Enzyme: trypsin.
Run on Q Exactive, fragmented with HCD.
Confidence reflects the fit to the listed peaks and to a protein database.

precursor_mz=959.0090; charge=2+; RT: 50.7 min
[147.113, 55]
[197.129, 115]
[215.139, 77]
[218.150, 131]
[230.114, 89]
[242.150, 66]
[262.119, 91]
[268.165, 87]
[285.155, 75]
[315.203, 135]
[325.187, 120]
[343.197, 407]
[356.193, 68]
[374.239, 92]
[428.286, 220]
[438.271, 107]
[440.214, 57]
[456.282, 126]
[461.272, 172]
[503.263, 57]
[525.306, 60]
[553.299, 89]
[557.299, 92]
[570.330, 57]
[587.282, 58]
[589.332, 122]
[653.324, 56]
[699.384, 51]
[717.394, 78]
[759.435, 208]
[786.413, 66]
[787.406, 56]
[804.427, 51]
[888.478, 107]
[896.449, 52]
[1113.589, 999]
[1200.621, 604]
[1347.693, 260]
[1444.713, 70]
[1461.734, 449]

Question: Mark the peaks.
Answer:
147.113  y1
218.150  y2
374.239  y4
461.272  y5
589.332  y6
759.435  y8
888.478  y9
1113.589  y11
557.299  y11^2+
1200.621  y12
1347.693  y13
1461.734  y14
215.139  b2
343.197  b4
456.282  b5
570.330  b6
717.394  b7
804.427  b8
1444.713  y14-NH3
197.129  b2-H2O
268.165  b3-H2O
325.187  b4-H2O
438.271  b5-H2O
553.299  b6-NH3
699.384  b7-H2O
786.413  b8-H2O
315.203  a4
428.286  a5
230.114  internal TAG
242.150  internal LQ
262.119  internal NF
285.155  internal GIN
356.193  internal AGIN
653.324  internal PQEGLQ

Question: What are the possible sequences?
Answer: LTAGINFSPQEGLQSGVAK [0.99]

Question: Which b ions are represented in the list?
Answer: b2, b4, b5, b6, b7 and b8.

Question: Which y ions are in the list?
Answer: y1, y2, y4, y5, y6, y8, y9, y11, y12, y13 and y14.

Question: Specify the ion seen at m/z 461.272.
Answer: m/z 461.272: y5, the last 5 residues (SGVAK), charge 1+.